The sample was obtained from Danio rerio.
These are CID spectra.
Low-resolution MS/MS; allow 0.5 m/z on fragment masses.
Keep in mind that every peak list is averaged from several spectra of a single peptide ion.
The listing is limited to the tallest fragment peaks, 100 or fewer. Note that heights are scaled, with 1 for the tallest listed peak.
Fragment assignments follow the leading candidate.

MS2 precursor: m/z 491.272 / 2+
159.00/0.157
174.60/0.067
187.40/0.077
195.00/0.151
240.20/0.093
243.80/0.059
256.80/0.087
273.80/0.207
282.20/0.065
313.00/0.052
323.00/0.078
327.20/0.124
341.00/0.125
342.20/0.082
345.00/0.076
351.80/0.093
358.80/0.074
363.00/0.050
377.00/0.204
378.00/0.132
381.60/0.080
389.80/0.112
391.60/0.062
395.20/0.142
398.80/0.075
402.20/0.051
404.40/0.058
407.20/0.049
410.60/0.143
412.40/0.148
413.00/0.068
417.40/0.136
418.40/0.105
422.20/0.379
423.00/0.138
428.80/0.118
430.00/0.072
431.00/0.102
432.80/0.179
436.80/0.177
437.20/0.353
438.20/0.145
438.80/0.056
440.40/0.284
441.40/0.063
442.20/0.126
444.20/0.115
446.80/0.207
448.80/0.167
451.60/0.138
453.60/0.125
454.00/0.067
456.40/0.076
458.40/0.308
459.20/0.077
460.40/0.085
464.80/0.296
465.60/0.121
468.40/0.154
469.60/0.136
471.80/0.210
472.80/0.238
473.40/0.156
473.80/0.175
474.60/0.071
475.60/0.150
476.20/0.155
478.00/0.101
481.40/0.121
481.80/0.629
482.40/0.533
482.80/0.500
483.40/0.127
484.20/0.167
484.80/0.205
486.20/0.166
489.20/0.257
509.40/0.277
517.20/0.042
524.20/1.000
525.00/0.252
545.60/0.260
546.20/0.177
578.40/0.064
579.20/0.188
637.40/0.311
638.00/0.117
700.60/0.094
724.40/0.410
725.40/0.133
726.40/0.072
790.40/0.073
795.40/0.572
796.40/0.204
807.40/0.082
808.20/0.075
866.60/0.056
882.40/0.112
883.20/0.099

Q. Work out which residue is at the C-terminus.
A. That is arginine (R).

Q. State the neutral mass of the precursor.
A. Computed: 980.529 Da. Method: (m/z − 1.00728) × 2.

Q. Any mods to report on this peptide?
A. Nope.

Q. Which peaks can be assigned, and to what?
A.
  524.20 y4
  481.80 prec-18^2+
  795.40 y7
  724.40 y6
  437.20 y3
  637.40 y5
  458.40 b5
  796.40 y7 isotope
  159.00 a2
  438.20 y3 isotope
  725.40 y6 isotope
  327.20 b4-18
  882.40 y8
  240.20 b3-18
  807.40 b8
  459.20 b5 isotope
  345.00 b4

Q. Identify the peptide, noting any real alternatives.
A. VSASISYVR
Confidence: 99%

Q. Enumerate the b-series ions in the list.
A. b4, b5 and b8.

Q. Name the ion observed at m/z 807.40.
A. m/z 807.40, ion b8, the first 8 residues (VSASISYV), charge 1+.